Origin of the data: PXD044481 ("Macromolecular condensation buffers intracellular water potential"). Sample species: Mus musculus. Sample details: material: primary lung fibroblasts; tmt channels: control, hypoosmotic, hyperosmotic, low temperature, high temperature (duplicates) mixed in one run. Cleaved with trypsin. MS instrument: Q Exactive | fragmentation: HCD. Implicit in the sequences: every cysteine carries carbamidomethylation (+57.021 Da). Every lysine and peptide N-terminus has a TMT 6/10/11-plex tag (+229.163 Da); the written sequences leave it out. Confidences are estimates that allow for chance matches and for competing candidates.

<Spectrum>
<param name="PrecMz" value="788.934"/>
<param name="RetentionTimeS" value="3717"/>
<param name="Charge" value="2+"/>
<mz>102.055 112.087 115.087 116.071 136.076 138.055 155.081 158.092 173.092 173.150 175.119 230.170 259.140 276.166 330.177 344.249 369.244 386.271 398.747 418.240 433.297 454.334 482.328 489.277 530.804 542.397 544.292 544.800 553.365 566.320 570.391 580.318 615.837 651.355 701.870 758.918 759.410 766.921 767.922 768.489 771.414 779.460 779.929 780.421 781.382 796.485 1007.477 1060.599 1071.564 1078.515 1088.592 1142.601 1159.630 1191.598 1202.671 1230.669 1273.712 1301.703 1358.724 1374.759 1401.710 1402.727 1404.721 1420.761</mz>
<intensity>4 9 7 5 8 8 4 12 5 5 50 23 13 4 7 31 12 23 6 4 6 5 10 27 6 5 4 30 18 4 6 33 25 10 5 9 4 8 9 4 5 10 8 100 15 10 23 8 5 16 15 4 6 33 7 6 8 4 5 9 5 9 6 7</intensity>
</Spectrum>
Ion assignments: 175.119 y1, 276.166 y2, 418.240 y4, 489.277 y5, 781.382 y7, 1007.477 y9, 1078.515 y10, 1191.598 y11, 386.271 b1, 570.391 b3, 796.485 b5, 1088.592 b7, 544.800 b7++, 1159.630 b8, 580.318 b8++, 1230.669 b9, 615.837 b9++, 1301.703 b10, 651.355 b10++, 158.092 y1-NH3, 259.140 y2-NH3, 330.177 y3-NH3, 482.328 b2-NH3, 553.365 b3-NH3, 779.460 b5-NH3, 1071.564 b7-NH3, 1142.601 b8-NH3, 542.397 a3, 768.489 a5, 1060.599 a7, 1202.671 a9, 1273.712 a10, 779.929 p-H2O++, 780.421 p-NH3++, 155.081 internal AT-H2O, 173.092 internal AT, 102.055 immonium E, 112.087 immonium R-NH3, 136.076 immonium Y, 230.170 whole tag
Likeliest peptide: RLAPEYEAAATR - 0.99
Mods: only the fixed ones | Intensity explained: 77% | From protein: Protein disulfide-isomerase A3 (Pdia3, P27773) | Position in protein: 62-73